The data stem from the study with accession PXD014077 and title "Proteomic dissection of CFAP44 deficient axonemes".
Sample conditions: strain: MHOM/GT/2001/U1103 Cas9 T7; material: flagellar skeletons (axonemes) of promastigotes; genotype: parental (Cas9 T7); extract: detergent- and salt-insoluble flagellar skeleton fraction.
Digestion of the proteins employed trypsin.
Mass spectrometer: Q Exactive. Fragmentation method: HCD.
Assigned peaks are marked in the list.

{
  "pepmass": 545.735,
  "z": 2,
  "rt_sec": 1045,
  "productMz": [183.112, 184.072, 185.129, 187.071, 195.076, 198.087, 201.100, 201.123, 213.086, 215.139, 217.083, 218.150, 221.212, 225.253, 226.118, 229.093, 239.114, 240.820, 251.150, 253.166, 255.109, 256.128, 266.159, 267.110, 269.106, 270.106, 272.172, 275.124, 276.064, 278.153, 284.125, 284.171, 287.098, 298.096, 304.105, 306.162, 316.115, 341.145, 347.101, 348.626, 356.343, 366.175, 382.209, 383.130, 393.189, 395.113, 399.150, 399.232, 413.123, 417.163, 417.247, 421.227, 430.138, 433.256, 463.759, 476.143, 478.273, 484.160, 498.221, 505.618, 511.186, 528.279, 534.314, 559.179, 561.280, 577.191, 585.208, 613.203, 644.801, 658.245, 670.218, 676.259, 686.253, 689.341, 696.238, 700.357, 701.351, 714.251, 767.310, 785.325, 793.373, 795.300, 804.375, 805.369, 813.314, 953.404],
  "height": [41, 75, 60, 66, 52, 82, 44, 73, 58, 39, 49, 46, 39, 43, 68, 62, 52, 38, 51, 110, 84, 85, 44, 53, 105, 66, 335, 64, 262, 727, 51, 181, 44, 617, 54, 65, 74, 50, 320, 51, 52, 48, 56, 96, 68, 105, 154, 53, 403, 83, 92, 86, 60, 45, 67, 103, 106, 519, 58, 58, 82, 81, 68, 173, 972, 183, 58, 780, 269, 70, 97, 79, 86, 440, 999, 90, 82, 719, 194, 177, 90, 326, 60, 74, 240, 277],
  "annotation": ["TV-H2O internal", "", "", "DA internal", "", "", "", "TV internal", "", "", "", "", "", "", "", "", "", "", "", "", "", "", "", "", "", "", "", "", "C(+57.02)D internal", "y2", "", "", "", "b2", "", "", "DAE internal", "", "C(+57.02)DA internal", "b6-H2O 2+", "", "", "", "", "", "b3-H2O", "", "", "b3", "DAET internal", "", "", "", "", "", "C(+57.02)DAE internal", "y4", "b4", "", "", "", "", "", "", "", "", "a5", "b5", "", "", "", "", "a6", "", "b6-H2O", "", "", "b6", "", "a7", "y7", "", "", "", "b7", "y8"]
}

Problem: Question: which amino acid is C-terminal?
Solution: Lysine, written K.

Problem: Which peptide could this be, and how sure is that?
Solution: HC(+57.02)DAETVMK
Assignment confidence: 0.99

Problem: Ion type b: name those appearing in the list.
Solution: b2, b3, b4, b5, b6 and b7.

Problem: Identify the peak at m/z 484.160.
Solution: Identity of m/z 484.160: b4 - the first 4 residues (HCDA), charge 1+.

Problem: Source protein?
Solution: Uncharacterized protein (LMXM_34_0670, E9B5U7), residues 3032 to 3040.